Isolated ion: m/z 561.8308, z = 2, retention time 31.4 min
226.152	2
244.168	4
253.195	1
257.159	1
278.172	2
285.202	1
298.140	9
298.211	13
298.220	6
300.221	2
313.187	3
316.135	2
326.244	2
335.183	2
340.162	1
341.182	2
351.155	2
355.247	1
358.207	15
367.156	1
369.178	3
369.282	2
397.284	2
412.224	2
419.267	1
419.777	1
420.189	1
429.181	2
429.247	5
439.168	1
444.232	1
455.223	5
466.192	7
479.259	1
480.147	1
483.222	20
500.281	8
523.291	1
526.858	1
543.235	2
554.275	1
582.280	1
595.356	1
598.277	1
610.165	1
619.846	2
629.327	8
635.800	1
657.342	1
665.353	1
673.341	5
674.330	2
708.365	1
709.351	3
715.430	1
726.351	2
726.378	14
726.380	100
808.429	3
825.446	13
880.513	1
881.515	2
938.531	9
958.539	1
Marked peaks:
| m/z | ion |
|---|---|
| 244.168 | y2 |
| 298.140 | internal-PEA |
| 298.211 | b3 |
| 326.244 | internal-LLV |
| 341.182 | y3-NH3 |
| 358.207 | y3 |
| 369.178 | internal-PEAA |
| 397.284 | b4 |
| 412.224 | y4-NH3 |
| 429.247 | y4 |
| 483.222 | internal-PEAAN |
| 500.281 | y5 |
| 629.327 | y6 |
| 708.365 | y7-H2O |
| 709.351 | y7-NH3 |
| 726.378 | y7 |
| 808.429 | y8-NH3 |
| 825.446 | y8 |
| 938.531 | y9 |
| 958.539 | b10-H2O |
Matches: {"ALLVPEAANPK": 0.99}
Mods: none
Chemical formula: C51H87N13O15
Calculated mass: 1121.6445 Da
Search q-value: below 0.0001
Protein's organism: Caulobacter vibrioides
Measured neutral mass: 1121.647 Da
Order taken from the database: A1-L2, P10-K11

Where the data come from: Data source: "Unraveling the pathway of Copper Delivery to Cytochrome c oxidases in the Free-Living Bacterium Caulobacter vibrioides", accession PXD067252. This sample is of Caulobacter vibrioides NA1000 origin. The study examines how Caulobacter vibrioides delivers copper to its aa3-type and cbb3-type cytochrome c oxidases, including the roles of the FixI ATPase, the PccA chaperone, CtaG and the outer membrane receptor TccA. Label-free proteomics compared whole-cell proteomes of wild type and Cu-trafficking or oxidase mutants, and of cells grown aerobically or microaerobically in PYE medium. Experimental condition: strain: NA1000; material: whole cells. Digestion protease: trypsin. Spectrometer: timsTOF Pro.